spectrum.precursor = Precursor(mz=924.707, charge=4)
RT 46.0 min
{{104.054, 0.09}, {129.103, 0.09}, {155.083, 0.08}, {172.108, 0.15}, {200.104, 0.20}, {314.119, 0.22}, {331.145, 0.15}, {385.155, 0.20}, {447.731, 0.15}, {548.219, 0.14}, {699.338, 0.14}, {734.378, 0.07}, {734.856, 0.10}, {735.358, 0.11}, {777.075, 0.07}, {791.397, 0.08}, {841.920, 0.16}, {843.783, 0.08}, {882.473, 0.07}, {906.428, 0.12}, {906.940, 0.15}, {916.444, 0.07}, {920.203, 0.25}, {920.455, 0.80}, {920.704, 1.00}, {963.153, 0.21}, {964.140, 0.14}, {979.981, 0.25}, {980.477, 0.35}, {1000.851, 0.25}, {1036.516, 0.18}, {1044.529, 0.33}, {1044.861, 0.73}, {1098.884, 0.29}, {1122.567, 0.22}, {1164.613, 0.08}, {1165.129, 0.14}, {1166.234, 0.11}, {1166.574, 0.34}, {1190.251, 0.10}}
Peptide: QAMAYMLDEDTVKKLFETIAPQYDGRQGGYTR
Confidence: fairly confident
Competing matches: none close
Modified residues: none
Elemental formula: C162H251N43O52S2
Bond coverage: 15 of 31
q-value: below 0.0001
Protein: Large ribosomal subunit protein bL17 (rplQ, A0A8S0W6V1)
Protein positions: 61-92
Species: Acididesulfobacillus acetoxydans
Measured neutral mass: 3694.799 Da
Matched peaks:
{{104.054, 0.09} <Imm-M>, {129.103, 0.09} <none>, {155.083, 0.08} <none>, {172.108, 0.15} <a(2)>, {200.104, 0.20} <b(2)>, {314.119, 0.22} <b(3)-NH3>, {331.145, 0.15} <b(3)>, {385.155, 0.20} <b(4)-NH3>, {447.731, 0.15} <y(8)++>, {548.219, 0.14} <b(5)-NH3>, {699.338, 0.14} <y(12)++>, {734.378, 0.07} <none>, {734.856, 0.10} <y(13)++>, {735.358, 0.11} <y(13)++ isotope>, {777.075, 0.07} <none>, {791.397, 0.08} <y(14)++>, {841.920, 0.16} <y(15)++>, {843.783, 0.08} <none>, {882.473, 0.07} <none>, {906.428, 0.12} <y(16)++>, {906.940, 0.15} <none>, {916.444, 0.07} <none>, {920.203, 0.25} <precursor-H2O++++>, {920.455, 0.80} <precursor-NH3++++>, {920.704, 1.00} <precursor-NH3++++ isotope>, {963.153, 0.21} <y(25)+++>, {964.140, 0.14} <none>, {979.981, 0.25} <y(17)++>, {980.477, 0.35} <y(17)++ isotope>, {1000.851, 0.25} <y(26)+++>, {1036.516, 0.18} <y(18)++>, {1044.529, 0.33} <y(27)+++>, {1044.861, 0.73} <y(27)+++ isotope>, {1098.884, 0.29} <y(28)+++>, {1122.567, 0.22} <y(29)+++>, {1164.613, 0.08} <y(20)++>, {1165.129, 0.14} <none>, {1166.234, 0.11} <y(30)+++>, {1166.574, 0.34} <y(30)+++ isotope>, {1190.251, 0.10} <none>}

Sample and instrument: organism=Acididesulfobacillus acetoxydans. Sample details: strain: DSM 29876; material: cells; medium: anoxic basal medium with glycerol and yeast extract; time: mid-exponential phase; treatment: sulfate as electron acceptor (20 mM sulfate). Digestion: trypsin. Note that the data were acquired on Orbitrap Exploris 480 with HCD fragmentation.